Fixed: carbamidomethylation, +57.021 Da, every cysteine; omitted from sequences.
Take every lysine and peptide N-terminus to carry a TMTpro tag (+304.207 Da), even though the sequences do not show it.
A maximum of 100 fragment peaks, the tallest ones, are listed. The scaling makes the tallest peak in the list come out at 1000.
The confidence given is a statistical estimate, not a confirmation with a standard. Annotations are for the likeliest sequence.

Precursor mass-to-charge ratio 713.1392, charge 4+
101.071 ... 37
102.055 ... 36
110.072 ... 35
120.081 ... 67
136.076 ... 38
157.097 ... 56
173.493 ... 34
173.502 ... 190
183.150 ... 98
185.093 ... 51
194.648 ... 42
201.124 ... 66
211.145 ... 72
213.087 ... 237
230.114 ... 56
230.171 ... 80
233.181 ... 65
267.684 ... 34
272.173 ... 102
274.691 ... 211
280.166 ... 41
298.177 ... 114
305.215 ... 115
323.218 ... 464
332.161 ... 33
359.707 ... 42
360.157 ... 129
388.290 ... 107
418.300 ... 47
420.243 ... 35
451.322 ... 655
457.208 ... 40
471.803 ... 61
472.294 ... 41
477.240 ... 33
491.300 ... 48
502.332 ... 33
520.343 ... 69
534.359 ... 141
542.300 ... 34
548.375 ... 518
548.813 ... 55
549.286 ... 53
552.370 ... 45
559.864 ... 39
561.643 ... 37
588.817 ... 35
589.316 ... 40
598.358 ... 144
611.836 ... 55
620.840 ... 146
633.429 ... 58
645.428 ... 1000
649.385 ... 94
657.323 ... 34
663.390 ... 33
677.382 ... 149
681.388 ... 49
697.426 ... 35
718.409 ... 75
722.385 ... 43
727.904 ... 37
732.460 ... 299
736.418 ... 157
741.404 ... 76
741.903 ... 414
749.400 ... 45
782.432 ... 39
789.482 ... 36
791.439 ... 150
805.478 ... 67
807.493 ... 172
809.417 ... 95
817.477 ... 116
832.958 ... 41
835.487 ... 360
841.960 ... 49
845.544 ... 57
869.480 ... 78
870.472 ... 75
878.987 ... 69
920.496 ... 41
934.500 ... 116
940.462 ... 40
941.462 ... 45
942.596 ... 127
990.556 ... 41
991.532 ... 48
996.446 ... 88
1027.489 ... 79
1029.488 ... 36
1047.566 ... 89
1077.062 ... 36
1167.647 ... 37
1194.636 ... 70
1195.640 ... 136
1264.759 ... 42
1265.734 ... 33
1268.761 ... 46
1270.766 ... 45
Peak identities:
451.322  y1
598.358  y2
697.426  y3
869.480  y5
1167.647  y8
549.286  b2
491.300  b3++
548.813  b4++
620.840  b6++
677.382  b7++
741.903  b8++
791.439  b9++
841.960  b10++
870.472  b11++
934.500  b12++
1077.062  b15++
534.359  y2-CH4SO
633.429  y3-CH4SO
805.478  y5-CH4SO
611.836  b6-H2O++
782.432  b9-H2O++
832.958  b10-H2O++
101.071  imm Q
102.055  imm E
305.215  cleaved tag
Leading candidate: EDKDGSLEVTGQLGDVM[+15.9949]K (very high)
Monoisotopic mass: 2848.5310 Da
Bond coverage: 14 of 17
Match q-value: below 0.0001
From protein: Lon protease homolog, mitochondrial (Lonp1, Q8CGK3)
Organism: Mus musculus
Observed mass: 2848.528 Da

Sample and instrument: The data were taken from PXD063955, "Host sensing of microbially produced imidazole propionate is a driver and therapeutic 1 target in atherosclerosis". The specimen is from Mus musculus. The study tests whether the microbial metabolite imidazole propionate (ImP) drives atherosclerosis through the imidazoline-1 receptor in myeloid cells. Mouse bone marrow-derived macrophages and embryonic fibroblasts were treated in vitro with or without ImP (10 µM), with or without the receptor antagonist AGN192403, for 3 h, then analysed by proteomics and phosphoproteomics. Enzyme: trypsin. Fragmentation was carried out by HCD, with Orbitrap Fusion as the instrument.